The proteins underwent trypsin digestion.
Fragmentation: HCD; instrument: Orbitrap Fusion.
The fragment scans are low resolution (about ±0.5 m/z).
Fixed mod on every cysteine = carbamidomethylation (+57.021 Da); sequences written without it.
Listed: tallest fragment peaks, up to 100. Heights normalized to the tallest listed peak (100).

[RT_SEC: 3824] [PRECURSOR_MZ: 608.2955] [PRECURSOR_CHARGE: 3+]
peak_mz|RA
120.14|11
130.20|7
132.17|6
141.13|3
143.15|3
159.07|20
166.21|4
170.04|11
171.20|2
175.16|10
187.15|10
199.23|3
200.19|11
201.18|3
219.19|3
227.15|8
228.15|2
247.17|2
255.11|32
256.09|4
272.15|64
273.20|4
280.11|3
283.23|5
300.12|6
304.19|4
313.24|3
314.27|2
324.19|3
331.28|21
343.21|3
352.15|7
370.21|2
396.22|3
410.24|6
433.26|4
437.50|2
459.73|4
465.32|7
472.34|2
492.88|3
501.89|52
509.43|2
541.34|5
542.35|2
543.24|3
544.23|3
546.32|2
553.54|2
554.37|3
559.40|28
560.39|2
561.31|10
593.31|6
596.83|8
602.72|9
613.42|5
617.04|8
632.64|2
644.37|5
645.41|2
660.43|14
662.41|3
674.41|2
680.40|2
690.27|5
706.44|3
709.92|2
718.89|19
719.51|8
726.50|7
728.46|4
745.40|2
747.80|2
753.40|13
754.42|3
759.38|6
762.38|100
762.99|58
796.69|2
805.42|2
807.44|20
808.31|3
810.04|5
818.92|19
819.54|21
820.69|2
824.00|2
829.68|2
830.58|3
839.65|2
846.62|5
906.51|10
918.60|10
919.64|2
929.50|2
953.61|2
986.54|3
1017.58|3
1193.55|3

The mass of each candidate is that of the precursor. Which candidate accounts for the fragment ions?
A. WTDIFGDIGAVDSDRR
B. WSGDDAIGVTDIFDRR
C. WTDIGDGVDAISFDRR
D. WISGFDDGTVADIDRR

WISGFDDGTVADIDRR, labeled D. Matched b and y fragment ions: 6 for A, 9 for B, 7 for C and 15 for D.

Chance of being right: 0.99
Labelled peaks: imm(F) = 120.14 | imm(W) = 159.07 | y1 = 175.16 | a2 = 272.15 | b2 = 300.12 | y2 = 331.28 | y9^2 = 501.89 | y4 = 559.40 | y4 13C = 560.39 | precursor-H2O^3 = 602.72 | y11^2 = 617.04 | y5 = 674.41 | b6 = 706.44 | y13^2 = 718.89 | y6 = 745.40 | y14-H2O^2 = 753.40 | y14^2 = 762.38 | y15^2 = 818.92